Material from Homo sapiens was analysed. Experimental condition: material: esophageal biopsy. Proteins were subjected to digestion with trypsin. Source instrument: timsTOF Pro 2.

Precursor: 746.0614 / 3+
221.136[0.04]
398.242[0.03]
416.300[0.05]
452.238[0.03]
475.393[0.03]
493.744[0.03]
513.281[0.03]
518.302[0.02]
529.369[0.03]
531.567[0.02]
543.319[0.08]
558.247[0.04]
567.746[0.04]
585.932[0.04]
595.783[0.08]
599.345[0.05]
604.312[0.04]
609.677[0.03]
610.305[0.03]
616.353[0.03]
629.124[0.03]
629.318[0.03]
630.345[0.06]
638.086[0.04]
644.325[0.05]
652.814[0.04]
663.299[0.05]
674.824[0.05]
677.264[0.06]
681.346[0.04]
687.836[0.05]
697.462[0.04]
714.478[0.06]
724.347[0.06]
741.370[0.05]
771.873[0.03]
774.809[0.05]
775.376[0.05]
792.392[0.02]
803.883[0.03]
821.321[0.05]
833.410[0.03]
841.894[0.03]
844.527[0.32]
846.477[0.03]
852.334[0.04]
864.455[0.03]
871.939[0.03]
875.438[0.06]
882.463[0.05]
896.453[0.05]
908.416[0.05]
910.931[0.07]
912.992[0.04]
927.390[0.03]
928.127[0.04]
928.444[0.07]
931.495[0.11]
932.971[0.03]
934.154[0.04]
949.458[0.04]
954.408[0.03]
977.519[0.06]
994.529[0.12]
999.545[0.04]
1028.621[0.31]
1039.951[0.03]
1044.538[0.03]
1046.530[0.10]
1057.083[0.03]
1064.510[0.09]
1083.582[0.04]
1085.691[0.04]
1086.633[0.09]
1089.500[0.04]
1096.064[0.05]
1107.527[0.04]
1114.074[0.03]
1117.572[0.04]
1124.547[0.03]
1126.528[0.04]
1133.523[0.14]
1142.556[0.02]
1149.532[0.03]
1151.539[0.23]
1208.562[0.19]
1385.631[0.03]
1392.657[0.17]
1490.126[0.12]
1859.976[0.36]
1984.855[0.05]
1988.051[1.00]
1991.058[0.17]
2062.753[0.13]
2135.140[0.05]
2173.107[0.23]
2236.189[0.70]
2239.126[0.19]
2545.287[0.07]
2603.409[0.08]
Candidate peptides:
* TFGAPRPYSSSGPSPFALAVVK (90%)
Chemical formula: C104H158N26O29 | Theoretical neutral mass: 2235.1688 Da | Explained intensity: 39% | Cleavages seen: 8 of 21 | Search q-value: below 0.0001 | Source protein: Cordon-bleu protein-like 1 (COBLL1, Q53SF7) | Location: 973-994 | Taxon: Homo sapiens | Precursor neutral mass: 2235.162 Da | Order not shown by the fragments: G3-A4, P5-S10, P13-S14, P15-A17, L18-K22
Labelled peaks: 529.369: y5, 844.527: y8, 1028.621: y10, 543.319: y11^2, 1859.976: y18, 1988.051: y20, 994.529: y20^2, 2135.140: y21, 1064.510: b10, 1151.539: b11, 1208.562: b12, 1392.657: b14, 1133.523: b11-18, 595.783: b12-18^2